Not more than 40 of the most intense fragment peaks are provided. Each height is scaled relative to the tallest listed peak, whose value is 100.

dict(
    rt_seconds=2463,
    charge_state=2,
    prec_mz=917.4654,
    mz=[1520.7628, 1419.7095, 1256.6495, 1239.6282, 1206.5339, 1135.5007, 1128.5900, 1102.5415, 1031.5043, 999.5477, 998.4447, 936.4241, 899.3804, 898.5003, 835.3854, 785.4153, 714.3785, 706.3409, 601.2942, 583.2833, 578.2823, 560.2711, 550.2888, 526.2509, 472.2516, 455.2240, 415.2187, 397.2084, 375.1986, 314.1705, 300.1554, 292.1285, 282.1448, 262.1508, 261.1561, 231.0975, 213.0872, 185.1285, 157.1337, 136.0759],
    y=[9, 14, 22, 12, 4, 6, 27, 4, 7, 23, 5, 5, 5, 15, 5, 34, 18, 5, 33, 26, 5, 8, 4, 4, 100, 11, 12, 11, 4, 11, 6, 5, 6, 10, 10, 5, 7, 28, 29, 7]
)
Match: ALETYQETLAIEPNNK
Confidence: firm
Other candidates: nothing close
PTMs: none; Explained intensity: 92%; Backbone bonds with an ion: 13 of 15; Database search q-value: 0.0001; Taxon: Synechocystis sp.; Measured neutral mass: 1832.916 Da; Order not fixed by the main ion series: A1-L2, N15-K16
Peak annotations: 136.0759 immonium Y | 157.1337 a_2 | 185.1285 b_2 | 213.0872 int(ET-H2O) | 231.0975 int(ET) | 261.1561 y_2 | 292.1285 int(YQ) | 314.1705 b_3 | 375.1986 y_3 | 397.2084 b_4-H2O | 415.2187 b_4 | 455.2240 y_4-NH3 | 472.2516 y_4 | 550.2888 a_5 | 560.2711 b_5-H2O | 578.2823 b_5 | 583.2833 y_5-H2O | 601.2942 y_5 | 706.3409 b_6 | 714.3785 y_6 | 785.4153 y_7 | 835.3854 b_7 | 898.5003 y_8 | 936.4241 b_8 | 999.5477 y_9 | 1031.5043 b_9-H2O | 1102.5415 b_10-H2O | 1128.5900 y_10 | 1239.6282 y_11-NH3 | 1256.6495 y_11 | 1419.7095 y_12 | 1520.7628 y_13

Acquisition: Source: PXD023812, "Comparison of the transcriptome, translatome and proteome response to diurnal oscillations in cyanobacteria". In terms of species, the sample is from Synechocystis sp. PCC 6803 substr. GT-I. Sample details: strain: PCC 6803 substrain GT-I; material: cells; medium: BG-11; setting: turbidostat photobioreactor, artificial day-night light regime, 7% CO2. Proteins were subjected to digestion with trypsin. Instrument: Q Exactive HF, HCD.